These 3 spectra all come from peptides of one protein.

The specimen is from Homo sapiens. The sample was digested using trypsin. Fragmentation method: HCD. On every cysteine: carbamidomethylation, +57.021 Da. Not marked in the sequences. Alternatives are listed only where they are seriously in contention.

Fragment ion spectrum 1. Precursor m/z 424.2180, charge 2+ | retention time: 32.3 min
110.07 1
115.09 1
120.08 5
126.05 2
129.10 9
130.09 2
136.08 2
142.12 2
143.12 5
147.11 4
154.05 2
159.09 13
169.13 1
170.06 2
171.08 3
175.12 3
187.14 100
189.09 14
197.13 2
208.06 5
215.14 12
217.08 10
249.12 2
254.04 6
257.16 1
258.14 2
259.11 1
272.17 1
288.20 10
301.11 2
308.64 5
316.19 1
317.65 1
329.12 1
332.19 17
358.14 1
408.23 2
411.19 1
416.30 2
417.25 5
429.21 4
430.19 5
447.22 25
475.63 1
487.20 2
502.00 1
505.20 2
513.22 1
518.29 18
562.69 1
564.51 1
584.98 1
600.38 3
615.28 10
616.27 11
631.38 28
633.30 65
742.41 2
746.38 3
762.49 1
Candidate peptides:
1. TLWN[Deamidated]GQK: very high
Assigned peaks:
110.07 1 n/a
115.09 1 n/a
120.08 5 n/a
126.05 2 n/a
129.10 9 y1-H2O
130.09 2 y1-NH3
136.08 2 n/a
142.12 2 n/a
143.12 5 n/a
147.11 4 y1
154.05 2 n/a
159.09 13 immonium W
169.13 1 n/a
170.06 2 n/a
171.08 3 n/a
175.12 3 n/a
187.14 100 a2
189.09 14 n/a
197.13 2 b2-H2O
208.06 5 n/a
215.14 12 b2
217.08 10 n/a
249.12 2 n/a
254.04 6 n/a
257.16 1 y2-H2O
258.14 2 y2-NH3
259.11 1 n/a
272.17 1 n/a
288.20 10 n/a
301.11 2 internal N[Deamidated]GQ
308.64 5 y5-NH3++
316.19 1 n/a
317.65 1 n/a
329.12 1 n/a
332.19 17 y3
358.14 1 n/a
408.23 2 n/a
411.19 1 n/a
416.30 2 n/a
417.25 5 n/a
429.21 4 y4-H2O
430.19 5 y4-NH3
447.22 25 y4
475.63 1 n/a
487.20 2 internal WN[Deamidated]GQ
502.00 1 n/a
505.20 2 n/a
513.22 1 n/a
518.29 18 n/a
562.69 1 n/a
564.51 1 n/a
584.98 1 n/a
600.38 3 n/a
615.28 10 n/a
616.27 11 y5-NH3
631.38 28 n/a
633.30 65 y5
742.41 2 n/a
746.38 3 y6
762.49 1 n/a

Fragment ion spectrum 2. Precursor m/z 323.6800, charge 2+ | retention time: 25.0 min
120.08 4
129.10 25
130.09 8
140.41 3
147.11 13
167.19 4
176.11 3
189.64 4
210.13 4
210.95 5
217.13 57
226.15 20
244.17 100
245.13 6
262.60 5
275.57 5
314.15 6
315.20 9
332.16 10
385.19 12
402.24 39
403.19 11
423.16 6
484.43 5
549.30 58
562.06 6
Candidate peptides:
1. PFSAPK: very high
Assigned peaks:
120.08 4 immonium F
129.10 25 y1-H2O
130.09 8 y1-NH3
140.41 3 n/a
147.11 13 y1
167.19 4 n/a
176.11 3 n/a
189.64 4 n/a
210.13 4 n/a
210.95 5 n/a
217.13 57 a2
226.15 20 y2-H2O
244.17 100 y2
245.13 6 b2
262.60 5 n/a
275.57 5 n/a
314.15 6 b3-H2O
315.20 9 y3
332.16 10 b3
385.19 12 b4-H2O
402.24 39 y4
403.19 11 b4
423.16 6 n/a
484.43 5 n/a
549.30 58 y5
562.06 6 n/a

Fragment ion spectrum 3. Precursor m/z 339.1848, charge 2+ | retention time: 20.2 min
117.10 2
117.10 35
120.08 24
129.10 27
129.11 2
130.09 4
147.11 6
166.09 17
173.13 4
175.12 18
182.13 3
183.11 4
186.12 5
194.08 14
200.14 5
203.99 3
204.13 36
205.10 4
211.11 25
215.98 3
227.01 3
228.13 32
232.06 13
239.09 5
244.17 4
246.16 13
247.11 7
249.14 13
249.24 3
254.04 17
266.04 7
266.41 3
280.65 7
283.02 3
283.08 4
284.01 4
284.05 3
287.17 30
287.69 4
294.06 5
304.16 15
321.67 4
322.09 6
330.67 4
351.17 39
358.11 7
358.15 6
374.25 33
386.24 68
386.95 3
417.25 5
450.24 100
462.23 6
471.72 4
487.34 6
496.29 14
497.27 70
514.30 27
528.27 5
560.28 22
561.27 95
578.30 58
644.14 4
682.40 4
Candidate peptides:
1. VQVM[Oxidation]GK: very high
Assigned peaks:
117.10 2 n/a
117.10 35 n/a
120.08 24 n/a
129.10 27 y1-H2O
129.11 2 n/a
130.09 4 y1-NH3
147.11 6 y1
166.09 17 n/a
173.13 4 n/a
175.12 18 n/a
182.13 3 n/a
183.11 4 n/a
186.12 5 y2-H2O
194.08 14 n/a
200.14 5 a2
203.99 3 n/a
204.13 36 y2
205.10 4 n/a
211.11 25 b2-NH3
215.98 3 n/a
227.01 3 n/a
228.13 32 b2
232.06 13 n/a
239.09 5 n/a
244.17 4 n/a
246.16 13 n/a
247.11 7 n/a
249.14 13 n/a
249.24 3 n/a
254.04 17 n/a
266.04 7 n/a
266.41 3 n/a
280.65 7 n/a
283.02 3 n/a
283.08 4 n/a
284.01 4 n/a
284.05 3 n/a
287.17 30 y3-CH4SO
287.69 4 n/a
294.06 5 n/a
304.16 15 n/a
321.67 4 n/a
322.09 6 n/a
330.67 4 precursor-NH3++
351.17 39 y3
358.11 7 n/a
358.15 6 n/a
374.25 33 n/a
386.24 68 y4-CH4SO
386.95 3 n/a
417.25 5 n/a
450.24 100 y4
462.23 6 n/a
471.72 4 n/a
487.34 6 n/a
496.29 14 n/a
497.27 70 n/a
514.30 27 y5-CH4SO
528.27 5 n/a
560.28 22 n/a
561.27 95 y5-NH3
578.30 58 y5
644.14 4 n/a
682.40 4 n/a

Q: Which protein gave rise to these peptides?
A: Adenylyl cyclase-associated protein 1 (CAP1, Q01518).

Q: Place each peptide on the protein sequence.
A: PFSAPK (299-304), VQVMGK (399-404), TLWNGQK (459-465).

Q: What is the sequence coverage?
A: That is 19 of 475 residues, so 4%.